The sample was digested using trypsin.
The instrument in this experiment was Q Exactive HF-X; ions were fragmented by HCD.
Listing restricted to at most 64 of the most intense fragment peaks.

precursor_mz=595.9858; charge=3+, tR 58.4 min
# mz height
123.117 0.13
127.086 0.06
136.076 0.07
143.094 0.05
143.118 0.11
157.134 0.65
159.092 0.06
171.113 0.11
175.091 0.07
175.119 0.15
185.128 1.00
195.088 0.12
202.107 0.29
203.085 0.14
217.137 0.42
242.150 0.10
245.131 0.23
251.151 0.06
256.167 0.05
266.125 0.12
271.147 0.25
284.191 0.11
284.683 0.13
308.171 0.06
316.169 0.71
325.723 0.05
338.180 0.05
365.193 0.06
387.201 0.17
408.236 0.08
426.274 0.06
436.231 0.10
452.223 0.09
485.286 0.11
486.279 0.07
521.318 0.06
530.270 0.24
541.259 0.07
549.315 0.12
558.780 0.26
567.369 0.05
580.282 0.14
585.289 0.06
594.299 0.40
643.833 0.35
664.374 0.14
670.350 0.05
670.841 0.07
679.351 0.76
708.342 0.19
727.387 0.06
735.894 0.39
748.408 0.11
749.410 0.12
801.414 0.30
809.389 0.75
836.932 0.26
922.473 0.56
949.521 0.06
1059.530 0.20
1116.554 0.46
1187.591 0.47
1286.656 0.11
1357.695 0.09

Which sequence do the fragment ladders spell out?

The precursor appears at m/z 595.9858 with charge 3+; its neutral mass is 1784.936 Da.

Take water plus a proton (19.018) as the start and read the y series from the C-terminus:
y1 175.119: +156.101 = R
y2 338.180: +163.061 = Y
y3 452.223: +114.043 = N
y4 580.282: +128.059 = Q
y5 708.342: +128.060 = Q
y6 809.389: +101.047 = T
y7 922.473: +113.084 = L/I
y8 1059.530: +137.057 = H
y9 1116.554: +57.024 = G
y10 1187.591: +71.037 = A
y11 1286.656: +99.065 = V
y12 1357.695: +71.039 = A
Remaining mass between the last y ion and MH+: 428.25 = residues left unassigned

b ladder, read from the N-terminal end, beginning with a proton (1.007):
b2 185.128: +184.121 = possibly A + L/I (order not shown)
b3 316.169: +131.041 = M

Across the two ladders, b 316.169 to the complement of y 1357.695: 113.09 = L/I

Together the steps give [184.121 Da]MLAVAGHLTQQNYR, with each open stretch written as its mass. Mass does not tell L from I, so L stands for either.

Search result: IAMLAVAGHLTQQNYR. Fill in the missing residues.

Gap 184.121 -> IA (184.121)
Calculated mass 1784.936 Da; observed 1784.936 Da.

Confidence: 0.99
Assignments: y1 +R at 175.119, y2 +Y at 338.180, y3 +N at 452.223, y4 +Q at 580.282, y5 +Q at 708.342, y6 +T at 809.389, y7 +L at 922.473, y8 +H at 1059.530, y8(2+) at 530.270, y9 +G at 1116.554, y9(2+) at 558.780, y10 +A at 1187.591, y10(2+) at 594.299, y11 +V at 1286.656, y11(2+) at 643.833, y12 +A at 1357.695, y12(2+) at 679.351, y13(2+) +L at 735.894, y14(2+) +M at 801.414, y15(2+) +A at 836.932, b2 +IA at 185.128, b3 +M at 316.169, y10-H2O(2+) at 585.289, y12-H2O(2+) at 670.350, y12-NH3(2+) at 670.841, y13-NH3(2+) at 727.387, a2 at 157.134, internal AV-CO at 143.118, internal AV at 171.113, internal AM-CO at 175.091, internal GH at 195.088, internal AM at 203.085, internal ML-CO at 217.137, internal AVA at 242.150, internal ML at 245.131, internal HL at 251.151, internal AGH at 266.125, internal GHL at 308.171, internal VAGH at 365.193, Imm-Y at 136.076